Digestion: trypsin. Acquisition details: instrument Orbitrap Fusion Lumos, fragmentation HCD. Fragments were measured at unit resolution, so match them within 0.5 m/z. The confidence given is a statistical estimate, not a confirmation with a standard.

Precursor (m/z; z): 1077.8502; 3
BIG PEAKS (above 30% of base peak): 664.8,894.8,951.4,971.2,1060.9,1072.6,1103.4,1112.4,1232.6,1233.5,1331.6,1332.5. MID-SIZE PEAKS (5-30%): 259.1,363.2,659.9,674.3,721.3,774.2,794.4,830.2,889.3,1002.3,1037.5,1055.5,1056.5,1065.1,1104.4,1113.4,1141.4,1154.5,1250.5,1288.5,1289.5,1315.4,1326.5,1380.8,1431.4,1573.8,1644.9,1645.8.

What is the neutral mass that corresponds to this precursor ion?
3230.529 Da, calculated as (m/z − 1.00728) × 3.

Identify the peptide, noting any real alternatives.
EEITMEHLEPHLQAEIVETIDNGFGHSR (99%)

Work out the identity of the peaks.
774.2 (y7) | 889.3 (y8) | 1002.3 (y9) | 1103.4 (y10) | 1232.6 (y11) | 1331.6 (y12) | 1573.8 (y14) | 1644.9 (y15) | 1060.9 (y19(2+)) | 1250.5 (y22(2+)) | 259.1 (b2) | 1112.4 (b9) | 794.4 (b13(2+)) | 830.2 (b14(2+)) | 894.8 (b15(2+)) | 951.4 (b16(2+)) | 1065.1 (b18(2+)) | 1315.4 (b23(2+)) | 1104.4 (y10 iso1) | 1113.4 (b9 iso1) | 1233.5 (y11 iso1) | 1645.8 (y15 iso1)

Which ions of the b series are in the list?
b2, b9, b13, b14, b15, b16, b18 and b23.

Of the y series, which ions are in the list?
y7, y8, y9, y10, y11, y12, y14, y15, y19 and y22.

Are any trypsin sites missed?
The peptide contains none.